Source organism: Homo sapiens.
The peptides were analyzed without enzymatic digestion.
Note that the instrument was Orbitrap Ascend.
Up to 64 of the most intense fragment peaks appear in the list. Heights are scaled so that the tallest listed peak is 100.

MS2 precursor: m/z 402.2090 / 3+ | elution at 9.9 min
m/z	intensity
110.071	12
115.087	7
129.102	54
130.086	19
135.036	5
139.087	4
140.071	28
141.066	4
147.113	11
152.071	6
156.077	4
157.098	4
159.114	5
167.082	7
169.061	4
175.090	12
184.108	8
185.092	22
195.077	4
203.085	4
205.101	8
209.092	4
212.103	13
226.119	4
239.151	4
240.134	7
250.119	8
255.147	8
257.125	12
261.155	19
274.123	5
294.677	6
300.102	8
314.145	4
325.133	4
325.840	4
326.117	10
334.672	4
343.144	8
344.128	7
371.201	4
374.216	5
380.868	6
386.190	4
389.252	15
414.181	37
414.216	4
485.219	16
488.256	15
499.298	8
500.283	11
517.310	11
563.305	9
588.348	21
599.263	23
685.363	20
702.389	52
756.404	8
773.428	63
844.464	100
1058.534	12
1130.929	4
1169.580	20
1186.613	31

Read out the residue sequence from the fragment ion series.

Neutral mass 1203.605 Da (precursor m/z 402.2090, 3+).

y ladder, starting at 19.018 for water plus a proton, read from the C-terminus:
y1 147.113: +128.095 = K
y2 261.155: +114.042 = N
y3 389.252: +128.097 = K
y4 517.310: +128.058 = Q
y5 588.348: +71.038 = A
y6 702.389: +114.041 = N
y7 773.428: +71.039 = A
y8 844.464: +71.036 = A
Mass difference, last y ion to MH+: 360.15 = a gap, not read here

Reading, N- to C-terminus: (360.15 Da)AANAQKNK (unresolved stretches are given as masses).

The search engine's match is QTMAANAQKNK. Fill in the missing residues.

QTM accounts for the 360.15 gap (calc. 360.147).
Calculated mass 1203.603 Da; observed 1203.605 Da.

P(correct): 99%
Labelled peaks: 129.102 = y1-H2O; 130.086 = y1-NH3; 147.113 = y1; 175.090 = int(MA-CO); 203.085 = int(MA); 212.103 = b2-H2O; 257.125 = int(AAN); 261.155 = y2; 274.123 = int(MAA); 294.677 = y5++; 314.145 = int(NAQ); 325.840 = y9+++; 343.144 = b3-H2O; 344.128 = b3-NH3; 389.252 = y3; 414.181 = b4-H2O; 485.219 = b5-H2O; 488.256 = y9++; 499.298 = y4-H2O; 500.283 = y4-NH3; 517.310 = y4; 588.348 = y5; 599.263 = b6-H2O; 685.363 = y6-NH3; 702.389 = y6; 756.404 = y7-NH3; 773.428 = y7; 844.464 = y8; 1058.534 = y10-H2O